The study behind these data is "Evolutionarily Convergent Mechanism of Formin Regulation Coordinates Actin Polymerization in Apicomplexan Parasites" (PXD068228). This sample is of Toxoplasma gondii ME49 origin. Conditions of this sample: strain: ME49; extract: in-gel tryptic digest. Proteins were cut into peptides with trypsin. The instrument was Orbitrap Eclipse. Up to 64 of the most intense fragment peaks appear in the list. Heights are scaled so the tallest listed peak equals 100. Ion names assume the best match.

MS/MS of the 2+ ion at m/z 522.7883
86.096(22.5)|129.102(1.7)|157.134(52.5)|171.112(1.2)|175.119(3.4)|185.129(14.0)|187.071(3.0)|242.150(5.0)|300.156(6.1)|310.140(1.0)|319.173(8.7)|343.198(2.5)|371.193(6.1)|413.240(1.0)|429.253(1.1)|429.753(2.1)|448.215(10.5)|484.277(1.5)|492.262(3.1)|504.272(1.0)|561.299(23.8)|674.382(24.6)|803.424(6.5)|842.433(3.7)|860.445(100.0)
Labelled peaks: 175.12 -> y1 +R, 319.17 -> y3 +GS, 448.22 -> y4 +E, 561.30 -> y5 +L, 674.38 -> y6 +I, 803.42 -> y7 +E, 860.45 -> y8 +G, 185.13 -> b2 +AI, 242.15 -> b3 +G, 371.19 -> b4 +E, 484.28 -> b5 +I, 842.43 -> y8-H2O, 157.13 -> a2, 343.20 -> a4, 171.11 -> IG internal, 187.07 -> GE internal, 300.16 -> IGE internal, 413.24 -> IGEI internal, 86.10 -> L/I immonium
Rank 1: AIGEILEGSR - 0.99
Monoisotopic mass: 1043.5611 Da | Precursor error: +0.9 ppm | Matched intensity: 97% | Cleavages seen: 7 of 9 | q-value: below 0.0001 | From protein: Ribosomal protein (RPL10A, A0A125YJN7) | Organism: Toxoplasma gondii | Neutral mass: 1043.562 Da